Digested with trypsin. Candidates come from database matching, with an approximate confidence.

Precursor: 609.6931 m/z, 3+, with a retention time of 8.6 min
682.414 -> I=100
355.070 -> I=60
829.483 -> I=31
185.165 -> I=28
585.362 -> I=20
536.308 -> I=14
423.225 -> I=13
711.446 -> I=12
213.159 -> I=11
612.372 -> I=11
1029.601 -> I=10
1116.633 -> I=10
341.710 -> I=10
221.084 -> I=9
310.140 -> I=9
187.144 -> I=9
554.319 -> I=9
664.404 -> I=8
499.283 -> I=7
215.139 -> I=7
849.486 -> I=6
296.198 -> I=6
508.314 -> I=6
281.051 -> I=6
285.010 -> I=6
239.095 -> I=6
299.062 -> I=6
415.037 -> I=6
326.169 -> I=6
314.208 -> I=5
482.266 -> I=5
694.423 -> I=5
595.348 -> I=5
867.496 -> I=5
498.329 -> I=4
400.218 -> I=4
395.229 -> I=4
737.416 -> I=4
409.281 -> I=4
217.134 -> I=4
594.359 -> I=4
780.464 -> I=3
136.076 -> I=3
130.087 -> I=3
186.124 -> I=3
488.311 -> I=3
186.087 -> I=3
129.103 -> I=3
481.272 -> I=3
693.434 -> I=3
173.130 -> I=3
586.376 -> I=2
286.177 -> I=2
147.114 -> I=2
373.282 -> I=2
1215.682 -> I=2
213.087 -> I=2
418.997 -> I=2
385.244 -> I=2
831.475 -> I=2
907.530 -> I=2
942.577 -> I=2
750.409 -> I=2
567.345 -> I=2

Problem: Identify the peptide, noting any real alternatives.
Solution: VITLANVSSLFPPDLIK (99%)

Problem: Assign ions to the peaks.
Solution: {"y6": 682.41, "y7": 829.48, "a2": 185.17, "y5": 585.36, "int PPDLI": 536.31, "int PPDL": 423.23, "b7": 711.45, "b2": 213.16, "b6": 612.37, "y9": 1029.60, "y10": 1116.63, "y6++": 341.71, "int PPD": 310.14, "y3++": 187.14, "y6-H2O": 664.40, "int IT": 215.14, "b3-H2O": 296.20, "int PDL": 326.17, "b3": 314.21, "b6-NH3": 595.35, "b9-H2O": 867.50, "b5": 498.33, "int TLAN": 400.22, "b4-H2O": 409.28, "b6-H2O": 594.36, "b8-H2O": 780.46, "y1-NH3": 130.09, "y4": 488.31, "int AN": 186.09, "y1-H2O": 129.10, "b7-H2O": 693.43, "int TLA": 286.18, "y1": 147.11, "y3": 373.28, "int PD": 213.09, "y5-H2O": 567.35}

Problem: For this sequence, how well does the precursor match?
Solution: The calculated m/z comes out at 609.6924, for an error of +1.2 ppm.

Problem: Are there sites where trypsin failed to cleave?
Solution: None.

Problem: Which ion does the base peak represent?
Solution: The m/z 682.414 peak is y6, meaning the last 6 residues (PPDLIK), charge 1+.